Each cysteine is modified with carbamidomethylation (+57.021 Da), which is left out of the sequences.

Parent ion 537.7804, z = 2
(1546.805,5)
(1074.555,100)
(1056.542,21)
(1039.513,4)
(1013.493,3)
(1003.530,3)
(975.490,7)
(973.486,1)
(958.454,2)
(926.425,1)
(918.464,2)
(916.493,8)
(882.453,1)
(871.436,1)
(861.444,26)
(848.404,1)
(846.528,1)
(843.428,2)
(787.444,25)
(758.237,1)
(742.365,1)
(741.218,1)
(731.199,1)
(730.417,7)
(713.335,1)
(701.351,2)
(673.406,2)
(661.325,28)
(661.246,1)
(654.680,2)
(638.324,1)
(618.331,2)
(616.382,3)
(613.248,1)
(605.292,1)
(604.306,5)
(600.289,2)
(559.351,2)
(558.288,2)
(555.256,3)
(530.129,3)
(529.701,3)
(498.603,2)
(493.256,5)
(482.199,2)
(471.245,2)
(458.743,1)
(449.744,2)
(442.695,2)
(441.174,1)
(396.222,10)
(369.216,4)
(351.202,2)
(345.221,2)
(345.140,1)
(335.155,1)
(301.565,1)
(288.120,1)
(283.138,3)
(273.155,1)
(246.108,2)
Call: ASEGGGGK[hydroxyisobutyryl]GIR (0.90)
Modifications: hydroxyisobutyrylation on K8; Elemental formula: C43H75N15O17; Error: -0.3 ppm; Backbone bonds with an ion: 8 of 10; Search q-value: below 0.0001; Stretches of unproven order: G9-R11
Fragment matches: y3 +GIR 345.221, y4 +K[hydroxyisobutyryl] 559.351, y5 +G 616.382, y6 +G 673.406, y7 +G 730.417, y8 +G 787.444, y9 +E 916.493, y9 2+ 458.743, y10 +S 1003.530, b3 +ASE 288.120, b4 +G 345.140, y9-H2O 2+ 449.744, y10-H2O 2+ 493.256, b6-H2O 441.174, parent 1074.555
Apparently also in the isolation window: VNSLGETAQR (2+), giving y5 604.306, y6 661.325, b7 701.351, y8 861.444, y9 975.490

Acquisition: The specimen is from Mus musculus. Recorded for this sample: material: kidney. For digestion, trypsin was used. The experiment used timsTOF Pro as its mass spectrometer. Charge deconvolution was applied to those fragments whose charge was readable.